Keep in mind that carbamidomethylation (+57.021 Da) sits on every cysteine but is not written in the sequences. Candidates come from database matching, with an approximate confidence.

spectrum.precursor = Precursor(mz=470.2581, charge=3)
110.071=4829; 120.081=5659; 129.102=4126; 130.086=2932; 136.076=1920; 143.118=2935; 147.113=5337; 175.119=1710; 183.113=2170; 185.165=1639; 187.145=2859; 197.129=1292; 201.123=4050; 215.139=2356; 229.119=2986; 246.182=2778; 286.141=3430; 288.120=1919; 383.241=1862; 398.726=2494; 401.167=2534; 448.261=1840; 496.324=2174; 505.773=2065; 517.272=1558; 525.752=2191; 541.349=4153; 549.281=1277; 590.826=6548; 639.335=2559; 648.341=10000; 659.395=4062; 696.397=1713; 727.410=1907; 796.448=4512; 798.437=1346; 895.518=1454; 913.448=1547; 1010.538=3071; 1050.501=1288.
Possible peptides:
  IDGIDVHYLHVK - 0.99
PTMs: none; Explained intensity: 68%; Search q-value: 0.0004; Order not fixed by the main ion series: none
Assigned peaks:
110.071=4829 Imm-H; 120.081=5659 ?; 129.102=4126 y1-H2O; 130.086=2932 y1-NH3; 136.076=1920 Imm-Y; 143.118=2935 ?; 147.113=5337 y1; 175.119=1710 ?; 183.113=2170 ?; 185.165=1639 ?; 187.145=2859 ?; 197.129=1292 ?; 201.123=4050 a2; 215.139=2356 ?; 229.119=2986 b2; 246.182=2778 y2; 286.141=3430 b3; 288.120=1919 ?; 383.241=1862 y3; 398.726=2494 y6++; 401.167=2534 internal-DGID; 448.261=1840 y7++; 496.324=2174 y4; 505.773=2065 y8++; 517.272=1558 ?; 525.752=2191 ?; 541.349=4153 ?; 549.281=1277 ?; 590.826=6548 y10++; 639.335=2559 y11-H2O++; 648.341=10000 y11++; 659.395=4062 y5; 696.397=1713 ?; 727.410=1907 ?; 796.448=4512 y6; 798.437=1346 ?; 895.518=1454 y7; 913.448=1547 b8; 1010.538=3071 y8; 1050.501=1288 ?.

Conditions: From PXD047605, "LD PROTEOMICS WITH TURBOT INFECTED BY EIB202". The sample was prepared from Scophthalmus maximus. Enzymatic digestion was performed using trypsin. The instrument in this experiment was Q Exactive HF; ions were fragmented by HCD.